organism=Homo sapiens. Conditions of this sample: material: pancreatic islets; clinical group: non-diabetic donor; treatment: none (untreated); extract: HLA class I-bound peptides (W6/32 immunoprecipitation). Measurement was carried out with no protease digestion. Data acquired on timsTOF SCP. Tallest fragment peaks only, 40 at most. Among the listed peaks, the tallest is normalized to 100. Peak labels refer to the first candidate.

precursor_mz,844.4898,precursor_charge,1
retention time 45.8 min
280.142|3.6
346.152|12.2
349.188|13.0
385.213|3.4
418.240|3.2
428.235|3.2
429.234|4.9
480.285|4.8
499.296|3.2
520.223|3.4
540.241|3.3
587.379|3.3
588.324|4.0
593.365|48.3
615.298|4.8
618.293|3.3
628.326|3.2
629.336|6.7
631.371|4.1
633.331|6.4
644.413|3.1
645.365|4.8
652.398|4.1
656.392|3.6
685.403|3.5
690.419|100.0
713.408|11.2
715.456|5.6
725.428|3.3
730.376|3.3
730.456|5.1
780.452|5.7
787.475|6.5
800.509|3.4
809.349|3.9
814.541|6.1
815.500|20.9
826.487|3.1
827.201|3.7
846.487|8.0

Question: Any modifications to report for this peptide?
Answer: No, nothing to report.

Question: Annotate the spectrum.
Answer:
- 593.365: y6
- 690.419: y7
- 787.475: y8
- 349.188: b4
- 713.408: b8
- 428.235: b5-H2O
- 685.403: a8
- 826.487: p-H2O

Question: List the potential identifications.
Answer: GPPPPGPIL, probability 99%

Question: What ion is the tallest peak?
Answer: m/z 690.419 is labelled y7, which refers to the last 7 residues (PPPGPIL), charge 1+.